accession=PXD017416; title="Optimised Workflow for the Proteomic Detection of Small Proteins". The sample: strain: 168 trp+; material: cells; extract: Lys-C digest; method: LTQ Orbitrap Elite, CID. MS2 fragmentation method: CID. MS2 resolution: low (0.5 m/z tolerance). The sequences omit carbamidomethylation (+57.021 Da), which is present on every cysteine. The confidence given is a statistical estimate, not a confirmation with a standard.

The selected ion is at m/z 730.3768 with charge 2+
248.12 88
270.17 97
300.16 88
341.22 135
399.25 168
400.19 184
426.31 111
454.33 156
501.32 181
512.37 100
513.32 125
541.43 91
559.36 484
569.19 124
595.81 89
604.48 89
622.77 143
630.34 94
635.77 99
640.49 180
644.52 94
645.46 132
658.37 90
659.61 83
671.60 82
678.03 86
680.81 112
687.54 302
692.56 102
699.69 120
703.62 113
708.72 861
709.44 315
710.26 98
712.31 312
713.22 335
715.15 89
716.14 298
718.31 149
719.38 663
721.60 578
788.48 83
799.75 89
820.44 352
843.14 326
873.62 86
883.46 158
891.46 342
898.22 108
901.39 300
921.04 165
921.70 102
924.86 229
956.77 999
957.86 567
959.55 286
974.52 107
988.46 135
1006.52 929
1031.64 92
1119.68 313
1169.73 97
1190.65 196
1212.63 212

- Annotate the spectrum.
  248.12 [y2], 559.36 [y5], 719.38 [y6], 820.44 [y7], 891.46 [y8], 1006.52 [y9], 1119.68 [y10], 1190.65 [y11], 595.81 [y11^2+], 645.46 [y12^2+], 270.17 [b3], 341.22 [b4], 454.33 [b5], 640.49 [b7], 901.39 [b9], 1212.63 [b12], 988.46 [y9-H2O], 883.46 [b9-H2O], 426.31 [a5], 541.43 [a6 or y5-H2O], 721.60 [parent-H2O^2+]

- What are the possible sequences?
  GLVAIDATCPDVTK - 0.99